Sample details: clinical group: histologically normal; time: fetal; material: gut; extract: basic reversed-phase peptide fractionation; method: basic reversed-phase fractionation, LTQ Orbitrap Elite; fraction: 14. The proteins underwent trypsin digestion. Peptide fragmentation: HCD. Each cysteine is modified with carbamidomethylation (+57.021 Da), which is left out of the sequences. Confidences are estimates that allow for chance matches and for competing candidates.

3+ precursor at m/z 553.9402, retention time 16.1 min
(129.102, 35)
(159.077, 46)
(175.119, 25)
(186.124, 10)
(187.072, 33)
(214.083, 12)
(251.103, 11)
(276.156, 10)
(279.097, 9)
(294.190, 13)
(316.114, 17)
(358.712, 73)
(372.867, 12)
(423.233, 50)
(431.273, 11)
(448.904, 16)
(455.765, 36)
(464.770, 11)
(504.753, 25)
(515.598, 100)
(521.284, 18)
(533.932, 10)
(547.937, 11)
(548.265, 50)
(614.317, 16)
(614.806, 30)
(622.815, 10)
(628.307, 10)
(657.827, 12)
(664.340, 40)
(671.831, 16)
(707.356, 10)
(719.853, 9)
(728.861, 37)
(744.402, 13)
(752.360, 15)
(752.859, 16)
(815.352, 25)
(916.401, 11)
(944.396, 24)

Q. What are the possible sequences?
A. DAEVERDEERKQR (99%)

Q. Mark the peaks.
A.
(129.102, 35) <?>
(159.077, 46) <a_2>
(175.119, 25) <y_1>
(186.124, 10) <?>
(187.072, 33) <b_2>
(214.083, 12) <?>
(251.103, 11) <?>
(276.156, 10) <?>
(279.097, 9) <?>
(294.190, 13) <y_4++>
(316.114, 17) <b_3>
(358.712, 73) <y_5++>
(372.867, 12) <?>
(423.233, 50) <y_6++>
(431.273, 11) <y_3>
(448.904, 16) <y_10+++>
(455.765, 36) <?>
(464.770, 11) <?>
(504.753, 25) <?>
(515.598, 100) <y_12+++>
(521.284, 18) <?>
(533.932, 10) <?>
(547.937, 11) <prec-H2O+++>
(548.265, 50) <prec-NH3+++>
(614.317, 16) <y_9-H2O++>
(614.806, 30) <y_9-NH3++>
(622.815, 10) <?>
(628.307, 10) <?>
(657.827, 12) <?>
(664.340, 40) <y_10-NH3++>
(671.831, 16) <?>
(707.356, 10) <?>
(719.853, 9) <?>
(728.861, 37) <y_11-NH3++>
(744.402, 13) <?>
(752.360, 15) <?>
(752.859, 16) <?>
(815.352, 25) <b_7>
(916.401, 11) <a_8>
(944.396, 24) <b_8>